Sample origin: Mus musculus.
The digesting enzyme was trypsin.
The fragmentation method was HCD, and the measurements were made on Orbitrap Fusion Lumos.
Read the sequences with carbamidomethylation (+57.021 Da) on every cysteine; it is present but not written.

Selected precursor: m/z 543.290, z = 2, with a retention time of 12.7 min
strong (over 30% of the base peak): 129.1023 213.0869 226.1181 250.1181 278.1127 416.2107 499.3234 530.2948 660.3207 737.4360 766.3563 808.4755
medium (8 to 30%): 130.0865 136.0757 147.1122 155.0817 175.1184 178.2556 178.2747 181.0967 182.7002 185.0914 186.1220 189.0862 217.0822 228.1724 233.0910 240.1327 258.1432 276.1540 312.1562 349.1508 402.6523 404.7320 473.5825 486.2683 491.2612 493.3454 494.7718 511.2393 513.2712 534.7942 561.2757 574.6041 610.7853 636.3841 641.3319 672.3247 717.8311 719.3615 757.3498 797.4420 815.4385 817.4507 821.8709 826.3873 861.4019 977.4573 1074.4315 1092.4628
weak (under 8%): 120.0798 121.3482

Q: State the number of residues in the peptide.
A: Residue count: 10.

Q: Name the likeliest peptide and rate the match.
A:
1) NYATHPAAIK - 99%

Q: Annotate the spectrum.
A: 129.1023 -> y1-H2O, 130.0865 -> y1-NH3, 136.0757 -> Y immonium, 147.1122 -> y1, 240.1327 -> internal PAA, 250.1181 -> a2, 278.1127 -> b2, 349.1508 -> b3, 404.7320 -> y8^2, 486.2683 -> y9^2, 499.3234 -> y5, 636.3841 -> y6, 737.4360 -> y7, 808.4755 -> y8, 826.3873 -> b8

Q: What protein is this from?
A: Adam6 protein (Adam6a, Q32NZ3), residues 209 to 218; it is shared, with other genes numbering 1.

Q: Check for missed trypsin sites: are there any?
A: None were missed.

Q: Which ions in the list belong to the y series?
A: y1, y5, y6, y7, y8 and y9.

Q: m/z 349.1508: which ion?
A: You are looking at b3 at m/z 349.1508, which corresponds to the first 3 residues (NYA), charge 1+.